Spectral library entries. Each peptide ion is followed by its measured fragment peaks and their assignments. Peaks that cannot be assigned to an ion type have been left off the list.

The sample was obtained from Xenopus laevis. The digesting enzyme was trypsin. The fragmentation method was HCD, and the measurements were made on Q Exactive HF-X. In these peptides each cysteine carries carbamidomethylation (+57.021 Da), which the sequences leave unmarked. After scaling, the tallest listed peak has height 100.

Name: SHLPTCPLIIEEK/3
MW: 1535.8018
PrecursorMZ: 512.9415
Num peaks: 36
102.06 9 imm E
110.07 9 imm H
129.10 49 y(1)-H2O
130.09 13 y(1)-NH3
133.04 80 imm C(cam)
147.11 25 y(1)
183.15 43 internal LP-CO
199.18 13 internal LI-CO
211.14 34 internal LP
215.14 8 internal IE-CO
225.10 50 b(2)
227.18 15 internal LI
243.13 9 internal IE
258.14 21 y(2)-H2O
259.64 15 b(5)-H2O^2
276.16 32 y(2)
324.23 21 internal PLI
338.18 100 b(3)
339.66 10 b(6)-H2O^2
341.13 9 internal PTC-H2O
356.22 8 internal IIE
359.14 8 internal PTC
372.18 7 internal IEE
387.19 27 y(3)-H2O
405.20 18 y(3)
421.25 18 y(7)^2
518.28 67 y(4)
536.28 20 b(5)
566.35 8 internal PLIIE
631.37 59 y(5)
668.32 8 a(6)
678.30 8 b(6)-H2O
696.31 47 b(6)
744.45 20 y(6)
841.50 46 y(7)
906.45 7 b(8)
Match confidence: 99%